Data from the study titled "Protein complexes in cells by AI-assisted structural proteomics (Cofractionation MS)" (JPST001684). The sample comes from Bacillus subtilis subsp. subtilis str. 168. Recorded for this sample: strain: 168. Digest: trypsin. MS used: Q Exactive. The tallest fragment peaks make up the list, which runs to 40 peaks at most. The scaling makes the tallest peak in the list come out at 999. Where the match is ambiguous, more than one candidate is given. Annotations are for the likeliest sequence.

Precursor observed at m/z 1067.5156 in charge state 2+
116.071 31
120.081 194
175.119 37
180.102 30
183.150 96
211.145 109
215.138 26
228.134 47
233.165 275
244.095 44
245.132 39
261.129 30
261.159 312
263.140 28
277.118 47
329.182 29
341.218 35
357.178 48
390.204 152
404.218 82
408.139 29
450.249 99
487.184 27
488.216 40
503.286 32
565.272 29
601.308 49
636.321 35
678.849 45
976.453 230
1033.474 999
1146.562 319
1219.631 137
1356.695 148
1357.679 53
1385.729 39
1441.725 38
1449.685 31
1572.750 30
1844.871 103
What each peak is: y1 (175.119), y4 (450.249), y5 (565.272), y6 (636.321), y9 (976.453), y10 (1033.474), y11 (1146.562), y13 (1356.695), y13^2 (678.849), b2 (228.134), internal-PL-CO (183.150), internal-PL (211.145), internal-NE (244.095), immonium F (120.081)
Matches: {"INFMGTNPLIGPNEADFGAR": "highly likely, 90%"}
Formula: C94H144N26O29S
Calculated monoisotopic mass: 2133.0313 Da
Mass error: -6.9 ppm
Backbone bonds with an ion: 9 of 19
From protein: Purine nucleoside phosphorylase 1 (punA, P46354)
Organism: Bacillus subtilis
Residues whose order the peaks leave open: I1-N2, F3-N7, P8-L9, P12-E14, F17-A19